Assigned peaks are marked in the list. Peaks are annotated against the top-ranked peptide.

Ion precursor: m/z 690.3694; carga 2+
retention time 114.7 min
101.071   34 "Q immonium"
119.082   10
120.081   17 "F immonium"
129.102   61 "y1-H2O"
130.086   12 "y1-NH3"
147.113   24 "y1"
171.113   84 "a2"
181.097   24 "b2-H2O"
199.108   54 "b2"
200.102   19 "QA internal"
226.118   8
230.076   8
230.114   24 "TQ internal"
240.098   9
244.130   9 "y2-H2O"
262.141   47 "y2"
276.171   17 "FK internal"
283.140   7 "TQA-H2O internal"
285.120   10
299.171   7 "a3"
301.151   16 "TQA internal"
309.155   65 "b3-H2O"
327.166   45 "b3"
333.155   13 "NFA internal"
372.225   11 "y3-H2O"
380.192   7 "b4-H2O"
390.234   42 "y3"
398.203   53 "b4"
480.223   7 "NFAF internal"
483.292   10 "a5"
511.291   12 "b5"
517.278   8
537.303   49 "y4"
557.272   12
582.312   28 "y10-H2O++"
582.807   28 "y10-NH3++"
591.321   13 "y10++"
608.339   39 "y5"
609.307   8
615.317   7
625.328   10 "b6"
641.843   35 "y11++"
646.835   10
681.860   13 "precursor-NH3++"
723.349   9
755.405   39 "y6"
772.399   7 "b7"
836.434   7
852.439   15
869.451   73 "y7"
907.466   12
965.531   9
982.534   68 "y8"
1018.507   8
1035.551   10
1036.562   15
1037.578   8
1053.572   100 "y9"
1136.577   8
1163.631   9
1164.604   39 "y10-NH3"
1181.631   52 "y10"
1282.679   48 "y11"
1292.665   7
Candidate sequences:
* PTQALNFAFKDK: 0.99
Modifications: none; Calculated monoisotopic mass: 1378.7245 Da; Precursor mass error: -0.2 ppm; Explained intensity: 87%; Backbone bonds with an ion: 11 of 11; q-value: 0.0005; Order not shown by the fragments: none

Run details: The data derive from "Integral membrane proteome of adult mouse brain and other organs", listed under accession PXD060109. The sample was obtained from Mus musculus. Sample conditions: genotype: wild type; material: heart; extract: integral membrane fraction (carbonate-extracted); time: adult. Digestion protease: trypsin.